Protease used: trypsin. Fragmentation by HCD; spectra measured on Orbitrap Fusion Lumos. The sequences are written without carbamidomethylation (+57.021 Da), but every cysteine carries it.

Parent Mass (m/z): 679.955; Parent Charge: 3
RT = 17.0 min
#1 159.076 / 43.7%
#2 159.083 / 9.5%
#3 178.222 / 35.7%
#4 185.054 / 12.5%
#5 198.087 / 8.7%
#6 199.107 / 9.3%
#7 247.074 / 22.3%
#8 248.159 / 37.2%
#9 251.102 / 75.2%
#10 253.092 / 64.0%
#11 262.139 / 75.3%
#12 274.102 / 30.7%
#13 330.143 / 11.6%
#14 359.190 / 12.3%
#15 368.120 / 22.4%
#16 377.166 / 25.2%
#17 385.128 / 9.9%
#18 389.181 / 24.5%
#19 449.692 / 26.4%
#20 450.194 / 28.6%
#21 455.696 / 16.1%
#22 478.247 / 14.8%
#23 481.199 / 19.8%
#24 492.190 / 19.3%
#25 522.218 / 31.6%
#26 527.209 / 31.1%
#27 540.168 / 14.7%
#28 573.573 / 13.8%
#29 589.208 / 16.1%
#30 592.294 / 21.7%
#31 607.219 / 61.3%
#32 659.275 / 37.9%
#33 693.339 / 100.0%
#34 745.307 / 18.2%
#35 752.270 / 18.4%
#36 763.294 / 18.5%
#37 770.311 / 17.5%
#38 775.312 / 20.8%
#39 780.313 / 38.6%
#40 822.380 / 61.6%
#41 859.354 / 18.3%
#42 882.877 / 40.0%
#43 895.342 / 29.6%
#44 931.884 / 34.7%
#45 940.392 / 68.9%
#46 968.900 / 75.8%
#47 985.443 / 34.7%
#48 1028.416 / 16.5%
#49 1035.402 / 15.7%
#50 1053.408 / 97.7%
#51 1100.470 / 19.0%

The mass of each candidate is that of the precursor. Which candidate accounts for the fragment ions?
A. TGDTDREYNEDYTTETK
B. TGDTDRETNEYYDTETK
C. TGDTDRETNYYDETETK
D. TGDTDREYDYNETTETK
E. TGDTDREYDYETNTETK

E.

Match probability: 0.99
Peak identities:
mz,ion
159.076,b2
248.159,y2
274.102,b3
359.190,y3-H2O
478.247,y4
527.209,b9^2+
592.294,y5
693.339,y6
775.312,b7
822.380,y7
882.877,y14^2+
931.884,y15-NH3^2+
940.392,y15^2+
968.900,y16^2+
985.443,y8
1035.402,b9-H2O
1053.408,b9
1100.470,y9